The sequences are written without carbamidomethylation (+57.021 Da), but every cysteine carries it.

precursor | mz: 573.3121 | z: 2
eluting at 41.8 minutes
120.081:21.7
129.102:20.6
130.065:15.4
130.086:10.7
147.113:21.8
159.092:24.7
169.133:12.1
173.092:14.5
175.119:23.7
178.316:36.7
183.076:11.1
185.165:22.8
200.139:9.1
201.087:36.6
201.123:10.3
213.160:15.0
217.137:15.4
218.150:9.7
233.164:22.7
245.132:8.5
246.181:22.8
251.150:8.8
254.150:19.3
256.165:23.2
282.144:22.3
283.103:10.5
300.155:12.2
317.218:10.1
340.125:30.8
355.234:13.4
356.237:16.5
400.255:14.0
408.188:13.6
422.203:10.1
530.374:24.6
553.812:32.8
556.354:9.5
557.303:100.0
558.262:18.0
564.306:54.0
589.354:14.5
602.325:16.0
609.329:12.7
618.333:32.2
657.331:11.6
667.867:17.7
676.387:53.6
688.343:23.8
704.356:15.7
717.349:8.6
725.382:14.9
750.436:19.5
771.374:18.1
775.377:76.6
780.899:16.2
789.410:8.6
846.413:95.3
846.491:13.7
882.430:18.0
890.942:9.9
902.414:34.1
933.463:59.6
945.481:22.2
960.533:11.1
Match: QGNGLSTLEVK - confident
Modifications: none | Chemical formula: C48H84N14O18 | Theoretical neutral mass: 1144.6088 Da | Share of listed intensity explained: 19% | Bonds covered: 6 of 10 | Observed mass: 1144.610 Da | Residues whose order the peaks leave open: Q1-G2, G4-L5, T7-E9
Peaks accounted for: 129.102 is y1-H2O, 130.086 is y1-NH3, 147.113 is y1, 246.181 is y2, 283.103 is b3-NH3, 340.125 is b4-NH3, 564.306 is parent-H2O(2+), 589.354 is y5, 676.387 is y6, 846.491 is y8, 882.430 is b9-H2O, 960.533 is y9
Likely interfering peptide: IMMNVGNPDR [z=2] - 175.119 is y1, 245.132 is b2, 558.262 is y5, 657.331 is y6, 771.374 is y7, 902.414 is y8

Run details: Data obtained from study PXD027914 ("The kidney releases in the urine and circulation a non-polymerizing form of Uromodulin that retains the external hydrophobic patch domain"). Conditions of this sample: organism: Homo sapiens; method: Orbitrap Fusion Lumos, trypsin digest, EThcD. Protease used: trypsin. Ions fragmented via HCD.